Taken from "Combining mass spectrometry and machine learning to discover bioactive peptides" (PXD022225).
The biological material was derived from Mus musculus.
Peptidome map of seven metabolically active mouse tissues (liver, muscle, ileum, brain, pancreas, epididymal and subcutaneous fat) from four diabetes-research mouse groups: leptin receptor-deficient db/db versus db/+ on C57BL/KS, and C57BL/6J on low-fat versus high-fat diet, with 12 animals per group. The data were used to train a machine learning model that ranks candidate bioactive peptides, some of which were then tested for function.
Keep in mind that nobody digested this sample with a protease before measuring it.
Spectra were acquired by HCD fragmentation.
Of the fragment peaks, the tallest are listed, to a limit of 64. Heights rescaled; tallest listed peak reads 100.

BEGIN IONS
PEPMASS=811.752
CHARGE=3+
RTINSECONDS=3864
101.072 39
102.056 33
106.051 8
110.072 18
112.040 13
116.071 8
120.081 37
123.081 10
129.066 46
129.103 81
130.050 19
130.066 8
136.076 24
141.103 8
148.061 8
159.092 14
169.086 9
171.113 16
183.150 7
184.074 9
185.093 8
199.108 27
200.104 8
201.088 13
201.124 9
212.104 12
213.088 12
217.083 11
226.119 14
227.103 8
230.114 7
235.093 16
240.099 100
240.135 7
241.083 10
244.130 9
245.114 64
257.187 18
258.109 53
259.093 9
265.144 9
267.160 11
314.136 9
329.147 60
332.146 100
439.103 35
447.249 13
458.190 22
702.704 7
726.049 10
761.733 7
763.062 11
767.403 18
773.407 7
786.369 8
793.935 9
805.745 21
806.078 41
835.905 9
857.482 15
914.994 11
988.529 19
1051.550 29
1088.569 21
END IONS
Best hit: (ac)-SQAEFDKAAEEVKRLKTQPTD
Chance of being right: 0.90
Could also be: nothing close
PTMs: acetylation on the N-terminus; Molecular formula: C104H169N29O38; Monoisotopic mass: 2432.2183 Da; Intensity explained: 58%; Bonds covered: 8 of 20; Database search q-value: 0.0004; Protein match: Acyl-CoA-binding protein (Dbi, P31786); Species: Mus musculus; Measured neutral mass: 2432.234 Da; Order not fixed by the main ion series: K7-Q18, T20-D21
Interpreted peaks: Imm-Q (101.072) | a1 (102.056) | Imm-F (120.081) | b1 (130.050) | int. PT-CO (171.113) | int. PT (199.108) | int. QA (200.104) | int. AE (201.088) | y2-H2O (217.083) | int. QP (226.119) | a2 (230.114) | y2 (235.093) | b2-H2O (240.099) | b2-NH3 (241.083) | int. DK (244.130) | b2 (258.109) | int. EE (259.093) | y3-H2O (314.136) | b3 (329.147) | y3 (332.146) | b4 (458.190) | y19+++ (726.049) | parent-H2O+++ (805.745) | parent-NH3+++ (806.078) | y15++ (857.482) | y16++ (914.994) | y17++ (988.529) | b18++ (1051.550) | y19++ (1088.569)